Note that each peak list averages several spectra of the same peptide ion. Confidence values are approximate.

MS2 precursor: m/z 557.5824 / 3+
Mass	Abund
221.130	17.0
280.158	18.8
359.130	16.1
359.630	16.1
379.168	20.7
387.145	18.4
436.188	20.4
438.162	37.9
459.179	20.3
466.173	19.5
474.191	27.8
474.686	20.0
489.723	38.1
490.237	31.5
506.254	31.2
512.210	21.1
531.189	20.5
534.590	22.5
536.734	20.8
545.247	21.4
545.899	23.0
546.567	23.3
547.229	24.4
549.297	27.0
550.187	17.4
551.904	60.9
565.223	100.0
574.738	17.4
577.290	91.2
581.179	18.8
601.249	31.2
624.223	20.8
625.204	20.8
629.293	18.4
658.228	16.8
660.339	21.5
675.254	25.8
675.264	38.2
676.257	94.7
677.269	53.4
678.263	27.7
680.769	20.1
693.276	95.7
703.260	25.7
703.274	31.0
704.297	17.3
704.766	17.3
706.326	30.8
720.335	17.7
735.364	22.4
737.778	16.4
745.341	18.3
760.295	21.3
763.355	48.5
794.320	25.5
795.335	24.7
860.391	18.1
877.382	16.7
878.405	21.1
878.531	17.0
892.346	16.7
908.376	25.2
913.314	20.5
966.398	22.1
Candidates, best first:
- KETFAEGNTQEEC[+57.0215]K (0.99)
Modified residues: carbamidomethylation on C13 | Chemical formula: C68H107N19O28S | Bond coverage: 8 of 13 | Order taken from the database: K1-F4, E12-K14
Ion assignments: 387.145 internal QEE, 436.188 y3, 474.191 y8-18(2+), 474.686 y8-17(2+), 489.723 b9(2+), 506.254 b4, 545.247 b10-17(2+), 549.297 a5, 551.904 p-17(3+), 565.223 y4, 577.290 b5, 675.264 y5-18, 676.257 y5-17, 677.269 y5-17 M+1, 678.263 y5-17 M+2, 693.276 y5, 706.326 b6, 735.364 a7, 745.341 b7-18, 763.355 b7, 794.320 y6, 795.335 y6 M+1, 877.382 b8, 908.376 y7

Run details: The sample was taken from Zea mays. Fragmentation type: CID.